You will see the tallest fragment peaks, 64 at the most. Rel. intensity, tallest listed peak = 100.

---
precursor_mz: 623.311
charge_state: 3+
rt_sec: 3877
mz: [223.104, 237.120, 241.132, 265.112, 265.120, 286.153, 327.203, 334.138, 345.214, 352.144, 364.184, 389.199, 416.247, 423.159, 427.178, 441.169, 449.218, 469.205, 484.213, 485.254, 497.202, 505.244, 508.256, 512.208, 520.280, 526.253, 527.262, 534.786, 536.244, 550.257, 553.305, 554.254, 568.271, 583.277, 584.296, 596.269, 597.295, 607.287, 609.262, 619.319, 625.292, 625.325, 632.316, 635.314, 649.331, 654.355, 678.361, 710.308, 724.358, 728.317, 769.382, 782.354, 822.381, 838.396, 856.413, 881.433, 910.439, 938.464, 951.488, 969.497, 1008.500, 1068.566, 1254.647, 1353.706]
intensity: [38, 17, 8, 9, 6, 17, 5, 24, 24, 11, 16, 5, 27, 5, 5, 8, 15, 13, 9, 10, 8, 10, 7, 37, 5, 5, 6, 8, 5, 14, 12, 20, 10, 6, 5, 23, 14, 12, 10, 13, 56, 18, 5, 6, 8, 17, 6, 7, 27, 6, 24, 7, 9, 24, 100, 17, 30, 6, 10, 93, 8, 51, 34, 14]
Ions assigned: y3 345.214 | y4 416.247 | y5 553.305 | y6 654.355 | y7 769.382 | y8 856.413 | y9 969.497 | y9²⁺ 485.254 | y10 1068.566 | y10²⁺ 534.786 | y11 1254.647 | y12 1353.706 | b3 352.144 | y3-H2O 327.203 | y8-H2O 838.396 | y9-H2O 951.488 | y11-NH3²⁺ 619.319 | b3-H2O 334.138 | b4-H2O 497.202 | b5-H2O 596.269 | b6-H2O 782.354 | a2 223.104 | internal-YT 265.120 | internal-VW 286.153 | internal-TYV 364.184 | internal-SDTH 441.169 | internal-YVW 449.218
Candidate: SYTYVWVLSDTHAPTK - 0.99
Mods: none | Elemental formula: C87H126N20O26 | Monoisotopic mass: 1866.9152 Da | Intensity explained: 59% | Cleavages seen: 11 of 15 | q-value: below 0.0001 | Observed mass: 1866.911 Da

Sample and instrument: The protein sample was treated with trypsin for digestion. Measurements were performed with timsTOF Pro as the instrument.